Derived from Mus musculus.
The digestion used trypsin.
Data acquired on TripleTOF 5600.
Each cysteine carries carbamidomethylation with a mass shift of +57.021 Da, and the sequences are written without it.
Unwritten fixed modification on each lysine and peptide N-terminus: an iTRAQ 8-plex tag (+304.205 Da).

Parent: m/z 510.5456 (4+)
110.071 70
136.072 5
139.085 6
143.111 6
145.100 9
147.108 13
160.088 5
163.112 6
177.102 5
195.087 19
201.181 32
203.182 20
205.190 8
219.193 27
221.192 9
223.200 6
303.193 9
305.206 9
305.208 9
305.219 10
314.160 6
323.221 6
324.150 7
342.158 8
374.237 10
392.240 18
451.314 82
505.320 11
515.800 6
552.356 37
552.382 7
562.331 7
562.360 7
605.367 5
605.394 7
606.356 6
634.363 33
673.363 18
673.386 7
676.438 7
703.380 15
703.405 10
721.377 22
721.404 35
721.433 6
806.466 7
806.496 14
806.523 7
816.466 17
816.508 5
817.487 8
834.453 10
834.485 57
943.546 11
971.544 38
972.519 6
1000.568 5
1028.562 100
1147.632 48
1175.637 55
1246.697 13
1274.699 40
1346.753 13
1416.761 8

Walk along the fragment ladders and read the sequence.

Converting the precursor at m/z 510.5456 (4+) to neutral mass gives 2038.153 Da.

b series read N-terminus first; origin at a proton (1.007):
b1 392.240: +391.233 = S with the terminal +304.21
b2 505.320: +113.080 = L/I
b3 634.363: +129.043 = E
b4 721.404: +87.041 = S
b5 834.485: +113.081 = L/I
b6 971.544: +137.059 = H
b7 1028.562: +57.018 = G
b8 1175.637: +147.075 = F
b9 1274.699: +99.062 = V
b11 1416.761: +142.062 = a mass that would fit A + A
Subtracting water and the last b ion from MH+: 604.39 = a stretch of undetermined residues

The steps fix SLESLHGFV<gap 142.062><gap 604.39>, where a mass stands for residues that they leave open. L is written for L/I.

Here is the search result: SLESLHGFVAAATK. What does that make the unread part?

142.062 Da is AA, whose residues add up to 142.074.
604.39 Da is ATK[+304.2054], whose residues add up to 604.385.
Peptide mass: 2038.167 Da (calculated).

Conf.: confident, 99%
Peak annotations: 1028.562 (b7), 451.314 (y1), 110.071 (immonium H), 834.485 (b5), 1175.637 (b8), 1147.632 (a8), 1274.699 (b9), 971.544 (b6), 552.356 (y2), 721.404 (b4), 634.363 (b3), 195.087 (int(HG)), 392.240 (b1), 673.363 (b10²⁺), 816.466 (b5-H2O), 703.380 (b4-H2O), 1246.697 (a9), 943.546 (a6), 505.320 (b2), 374.237 (y5-H2O²⁺), 703.405 (y11²⁺), 303.193 (y3-H2O²⁺), 305.208 (tag ion), 1416.761 (b11), 676.438 (y4-H2O), 605.394 (y3-H2O), 1000.568 (a7)